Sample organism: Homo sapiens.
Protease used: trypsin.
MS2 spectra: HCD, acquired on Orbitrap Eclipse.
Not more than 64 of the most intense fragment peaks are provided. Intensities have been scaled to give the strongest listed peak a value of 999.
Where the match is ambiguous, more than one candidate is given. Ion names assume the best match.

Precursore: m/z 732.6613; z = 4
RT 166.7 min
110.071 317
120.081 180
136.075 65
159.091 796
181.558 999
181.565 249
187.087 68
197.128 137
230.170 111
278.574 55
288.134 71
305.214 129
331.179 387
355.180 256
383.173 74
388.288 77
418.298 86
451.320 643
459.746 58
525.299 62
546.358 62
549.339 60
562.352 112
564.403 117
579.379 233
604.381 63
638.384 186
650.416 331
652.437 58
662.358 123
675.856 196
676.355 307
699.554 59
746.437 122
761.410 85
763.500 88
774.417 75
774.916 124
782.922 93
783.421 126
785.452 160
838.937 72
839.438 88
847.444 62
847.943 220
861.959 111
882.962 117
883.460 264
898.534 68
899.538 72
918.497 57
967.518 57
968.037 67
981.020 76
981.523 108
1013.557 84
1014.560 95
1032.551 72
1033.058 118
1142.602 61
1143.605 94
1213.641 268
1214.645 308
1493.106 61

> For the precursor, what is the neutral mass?
With 1.00728 as the proton mass, (m/z − 1.00728) × 4 = 2926.616 Da.

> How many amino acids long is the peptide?
Its length is 20 residues.

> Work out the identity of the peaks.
[(110.07, "imm H"), (120.08, "imm F"), (136.08, "imm Y"), (159.09, "imm W"), (288.13, "int. TW"), (305.21, "intact tag"), (451.32, "y(1)"), (525.30, "b(2)"), (562.35, "y(2)-NH3"), (579.38, "y(2)"), (638.38, "b(3)"), (650.42, "y(3)"), (675.86, "b(9) 2+"), (676.36, "b(9) 2+ isotope"), (763.50, "y(4)"), (782.92, "b(11) 2+"), (783.42, "b(11) 2+ isotope"), (785.45, "b(4)"), (847.44, "b(12) 2+"), (882.96, "b(13) 2+"), (898.53, "b(5)"), (899.54, "b(5) isotope"), (981.02, "b(15)-H2O 2+"), (981.52, "b(15)-H2O 2+ isotope"), (1013.56, "b(6)"), (1014.56, "b(6) isotope"), (1142.60, "b(7)"), (1213.64, "b(8)"), (1214.65, "b(8) isotope")]

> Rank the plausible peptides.
[TMTpro]-GYIFIDEAHITEALTWLAQK[TMTpro] - 0.99